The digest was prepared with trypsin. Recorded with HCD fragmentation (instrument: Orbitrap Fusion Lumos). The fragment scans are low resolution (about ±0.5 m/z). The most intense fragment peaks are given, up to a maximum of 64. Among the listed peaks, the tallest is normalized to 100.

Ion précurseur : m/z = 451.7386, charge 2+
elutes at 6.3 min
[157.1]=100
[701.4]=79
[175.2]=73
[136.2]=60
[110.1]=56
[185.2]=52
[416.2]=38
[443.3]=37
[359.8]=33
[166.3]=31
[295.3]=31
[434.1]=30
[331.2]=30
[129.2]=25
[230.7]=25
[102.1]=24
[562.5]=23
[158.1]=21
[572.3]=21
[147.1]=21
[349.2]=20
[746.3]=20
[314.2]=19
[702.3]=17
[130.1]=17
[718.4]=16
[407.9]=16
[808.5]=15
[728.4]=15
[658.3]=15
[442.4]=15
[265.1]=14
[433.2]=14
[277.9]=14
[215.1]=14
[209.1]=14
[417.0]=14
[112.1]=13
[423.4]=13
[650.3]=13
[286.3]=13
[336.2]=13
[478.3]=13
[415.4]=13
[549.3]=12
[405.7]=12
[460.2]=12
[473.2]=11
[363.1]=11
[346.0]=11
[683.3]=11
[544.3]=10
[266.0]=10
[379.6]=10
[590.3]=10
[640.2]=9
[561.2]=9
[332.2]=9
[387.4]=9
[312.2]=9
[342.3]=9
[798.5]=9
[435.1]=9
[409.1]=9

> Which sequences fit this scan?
{"ALEEERR": 0.99}

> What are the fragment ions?
ion	m/z
a2+	157.1
y1+	175.2
b2+	185.2
a3+ or y4-H2O++	286.3
y4++	295.3
b3+	314.2
y2+	331.2
y5++	359.8
y6++	416.2
y3+	460.2
b5+	572.3
y5-NH3+	701.4
y5-NH3+ 13C	702.3
y5+	718.4
b6+	728.4

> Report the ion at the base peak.
At m/z 157.1: a2+, corresponding to the first 2 residues (AL), charge 1+, minus CO.